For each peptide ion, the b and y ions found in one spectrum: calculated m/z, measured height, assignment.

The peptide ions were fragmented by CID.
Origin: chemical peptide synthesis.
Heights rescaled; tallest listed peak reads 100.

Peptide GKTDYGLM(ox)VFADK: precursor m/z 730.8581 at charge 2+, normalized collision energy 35
262.140 16 y2
287.171 8 b3
333.177 18 y3
368.187 1 b7^2
402.198 48 b4
420.220 1 y7^2
448.731 1 y8^2
480.245 43 y4
491.239 2 b9^2
530.263 7 y9^2
564.773 2 b10^2
565.262 33 b5
579.314 26 y5
600.292 2 b11^2
622.283 7 b6
638.300 9 y11^2
657.805 3 b12^2
702.347 12 y12^2
726.349 1 y6
735.367 5 b7
839.433 16 y7
882.403 15 b8
896.455 100 y8
981.471 28 b9
1059.518 89 y9
1128.539 27 b10
1174.545 55 y10
1199.577 22 b11
1275.593 96 y11
1314.604 38 b12

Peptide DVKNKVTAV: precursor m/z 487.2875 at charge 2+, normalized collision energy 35
189.123 5 y2
215.103 7 b2
229.124 1 b4^2
259.171 1 y5^2
290.171 4 y3
316.192 1 y6^2
343.198 1 b3
380.240 53 y7^2
389.239 2 y4
393.229 2 b7^2
428.748 13 b8^2
429.774 100 y8^2
457.241 3 b4
517.334 4 y5
585.336 3 b5
631.377 19 y6
684.404 8 b6
759.472 13 y7
785.452 6 b7
856.489 2 b8
858.541 1 y8

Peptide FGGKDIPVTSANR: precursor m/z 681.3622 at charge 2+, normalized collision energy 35
205.097 1 b2
262.119 1 b3
289.162 1 y2
309.666 1 b6^2
324.177 1 y6^2
358.192 1 b7^2
360.199 1 y3
390.214 5 b4
407.727 1 b8^2
429.246 1 y8^2
447.231 3 y4
458.250 1 b9^2
486.759 1 y9^2
505.241 9 b5
537.285 1 b11^2
548.279 6 y5
550.807 3 y10^2
579.317 6 y11^2
594.306 1 b12^2
607.828 4 y12^2
618.325 45 b6
647.347 2 y6
715.377 1 b7
744.400 100 y7
814.446 3 b8
857.484 17 y8
915.493 2 b9
972.511 25 y9
1002.525 1 b10
1073.563 1 b11
1100.606 1 y10
1157.627 1 y11
1187.605 1 b12
1214.649 1 y12

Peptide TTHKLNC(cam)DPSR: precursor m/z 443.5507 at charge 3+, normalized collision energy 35
175.119 7 y1
180.106 1 y3^2
203.103 9 b2
262.151 2 y2
291.174 1 b5^2
317.634 3 y5^2
340.162 4 b3
348.195 15 b6^2
359.204 42 y3
374.656 5 y6^2
474.231 4 y4
485.724 43 b8^2
495.245 19 y8^2
534.251 4 b9^2
563.775 100 y9^2
577.767 3 b10^2
581.341 1 b5
614.299 3 y10^2
634.261 4 y5
695.383 2 b6
748.304 2 y6
861.388 1 y7
989.483 1 y8
1126.542 1 y9

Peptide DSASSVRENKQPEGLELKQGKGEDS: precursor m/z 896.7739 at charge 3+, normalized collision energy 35
268.122 1 y5^2
274.103 1 b3
296.632 2 y6^2
350.119 1 y3
352.172 1 b7^2
360.662 1 y7^2
361.135 3 b4
407.141 4 y4
416.693 1 b8^2
424.709 2 y8^2
448.167 3 b5
473.715 1 b9^2
481.251 5 y9^2
535.236 21 y5
537.762 4 b10^2
547.236 4 b6
592.257 50 y6
601.792 43 b11^2
602.314 81 y11^2
630.825 21 y12^2
650.318 7 b12^2
695.346 5 y13^2
703.337 44 b7
714.839 18 b13^2
720.316 12 y7
743.873 67 y14^2
799.892 65 b15^2
832.380 27 b8
848.411 41 y8
864.413 37 b16^2
920.955 14 b17^2
928.971 12 y17^2
946.422 29 b9
961.495 46 y9
985.003 27 b18^2
1071.543 6 y19^2
1074.517 100 b10
1077.543 21 b20^2
1090.537 30 y10
1121.077 5 y20^2
1164.593 12 y21^2
1170.101 5 b22^2
1202.576 92 b11
1203.622 92 y11
1208.109 5 y22^2
1234.622 6 b23^2
1243.628 13 y23^2
1260.643 30 y12
1299.629 1 b12
1389.686 4 y13
1428.671 6 b13
1485.693 2 b14
1486.738 53 y14
1598.777 4 b15
1614.797 1 y15
1727.819 1 b16
1742.892 1 y16
1840.904 1 b17
1856.935 1 y17
1968.999 1 b18

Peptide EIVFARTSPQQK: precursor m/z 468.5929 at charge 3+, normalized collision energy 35
147.113 2 y1
243.134 2 b2
250.645 6 y4^2
275.171 1 y2
294.161 1 y5^2
342.202 1 b3
344.685 2 y6^2
403.230 2 y3
409.232 1 b7^2
422.735 29 y7^2
452.748 1 b8^2
458.254 59 y8^2
489.271 1 b4
500.283 66 y4
501.274 18 b9^2
531.788 100 y9^2
565.304 1 b10^2
581.322 30 y10^2
587.315 3 y5
629.333 1 b11^2
688.362 2 y6
716.409 1 b6
817.457 1 b7
904.489 1 b8

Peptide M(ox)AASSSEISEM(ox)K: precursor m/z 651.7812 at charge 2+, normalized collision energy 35
219.080 30 b2
290.117 24 b3
294.148 10 y2
377.149 12 b4
420.194 1 y7^2
423.191 9 y3
464.181 4 b5
507.226 1 y9^2
510.223 70 y4
542.745 3 y10^2
551.213 3 b6
578.264 2 y11^2
623.307 28 y5
680.256 7 b7
752.349 14 y6
793.340 23 b8
839.382 32 y7
880.372 7 b9
926.414 44 y8
1009.414 6 b10
1013.446 100 y9
1084.483 52 y10
1155.520 7 y11
1156.450 8 b11

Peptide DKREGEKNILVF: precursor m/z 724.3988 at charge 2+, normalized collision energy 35
244.129 1 b2
265.155 1 y2
358.172 1 b6^2
367.234 1 y6^2
378.239 1 y3
400.230 1 b3
422.220 1 b7^2
460.266 1 y8^2
479.241 1 b8^2
491.323 1 y4
529.273 3 b4
535.783 14 b9^2
586.294 2 b5
592.325 49 b10^2
602.838 3 y10^2
605.366 1 y5
641.859 100 b11^2
666.885 54 y11^2
715.337 17 b6
733.461 1 y6
843.432 5 b7
862.503 1 y7
919.525 1 y8
957.475 3 b8
1048.567 1 y9
1070.559 7 b9
1183.643 3 b10
1204.668 1 y10
1282.711 1 b11
1332.763 1 y11

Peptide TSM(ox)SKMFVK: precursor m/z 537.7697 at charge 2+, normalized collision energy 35
189.087 7 b2
246.181 10 y2
276.128 1 b5^2
336.122 3 b3
370.212 1 y6^2
393.250 16 y3
415.183 2 b7^2
423.154 5 b4
443.730 100 y7^2
464.717 7 b8^2
487.246 61 y8^2
524.290 26 y4
551.249 3 b5
652.385 10 y5
682.290 6 b6
739.417 38 y6
829.358 14 b7
886.453 21 y7
928.427 43 b8
973.485 2 y8

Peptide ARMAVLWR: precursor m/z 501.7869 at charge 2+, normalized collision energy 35
175.119 33 y1
228.146 16 b2
265.149 1 b5^2
287.179 1 y4^2
321.691 2 b6^2
322.698 1 y5^2
359.186 6 b3
361.198 16 y2
388.218 6 y6^2
414.731 7 b7^2
430.223 10 b4
466.268 18 y7^2
474.282 59 y3
529.292 36 b5
573.351 28 y4
642.376 89 b6
644.388 50 y5
775.428 100 y6
828.455 70 b7